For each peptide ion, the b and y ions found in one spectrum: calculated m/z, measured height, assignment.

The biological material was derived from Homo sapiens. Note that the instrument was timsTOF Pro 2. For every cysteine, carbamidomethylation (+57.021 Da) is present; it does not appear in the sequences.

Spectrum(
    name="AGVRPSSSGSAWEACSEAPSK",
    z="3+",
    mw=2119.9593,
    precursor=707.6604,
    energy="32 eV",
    mz=[1272.597, 1235.536, 1164.499, 1143.554, 978.420, 957.475, 895.892, 886.438, 869.373, 860.373, 849.377, 799.406, 795.852, 778.340, 752.336, 742.384, 690.298, 672.321, 655.352, 636.802, 618.309, 582.753, 572.281, 568.320, 531.277, 479.241, 443.723, 425.192, 402.235, 389.674, 384.235, 331.198],
    i=[214, 236, 197, 181, 385, 1000, 388, 317, 340, 240, 676, 172, 301, 405, 32, 249, 36, 430, 191, 388, 324, 346, 667, 32, 498, 589, 453, 440, 343, 524, 401, 363],
    assignment=["b13", "y11", "y10", "b12", "y9", "b11", "b18(2+)", "b10", "y17(2+)", "b17(2+)", "y8", "b9", "b16(2+)", "y7", "b15(2+)", "b8", "y13(2+)", "b14(2+)", "b7", "b13(2+)", "y6", "y10(2+)", "b12(2+)", "b6", "y5", "b11(2+)", "b10(2+)", "y8(2+)", "y4", "y7(2+)", "b4", "y3"]
)

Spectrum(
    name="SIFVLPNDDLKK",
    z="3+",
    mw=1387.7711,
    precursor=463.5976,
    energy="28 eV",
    mz=[1041.594, 942.525, 886.467, 829.441, 732.389, 618.346, 594.835, 503.319, 471.766, 415.224, 388.292, 348.192],
    i=[170, 369, 172, 1000, 269, 340, 287, 437, 671, 386, 49, 565],
    assignment=["y9", "y8", "b8", "y7", "y6", "y5", "y10(2+)", "y4", "y8(2+)", "y7(2+)", "y3", "b3"]
)

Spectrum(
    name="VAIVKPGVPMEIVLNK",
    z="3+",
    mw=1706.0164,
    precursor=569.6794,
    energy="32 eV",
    mz=[1324.766, 1196.671, 1121.639, 1099.618, 943.528, 846.475, 804.481, 768.963, 764.503, 715.435, 712.421, 665.434, 662.886, 598.839, 586.392, 521.802, 511.360, 473.308, 472.268, 383.265, 374.240, 358.221, 284.197, 261.156],
    i=[260, 169, 274, 352, 472, 352, 511, 303, 401, 1000, 805, 391, 788, 65, 248, 524, 482, 410, 485, 388, 440, 410, 401, 443],
    assignment=["y12", "y11", "b11", "y10", "y8", "y7", "y15(2+)", "y14(2+)", "b8", "y6", "y13(2+)", "b7", "y12(2+)", "y11(2+)", "y5", "y9(2+)", "b5", "y4", "y8(2+)", "b4", "y3", "y6(2+)", "b3", "y2"]
)

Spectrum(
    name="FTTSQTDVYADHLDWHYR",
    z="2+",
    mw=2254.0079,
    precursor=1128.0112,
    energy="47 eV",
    mz=[1474.686, 1375.618, 1229.532, 880.405, 661.320],
    i=[95, 876, 1000, 724, 647],
    assignment=["y11", "y10", "b11", "b8", "y4"]
)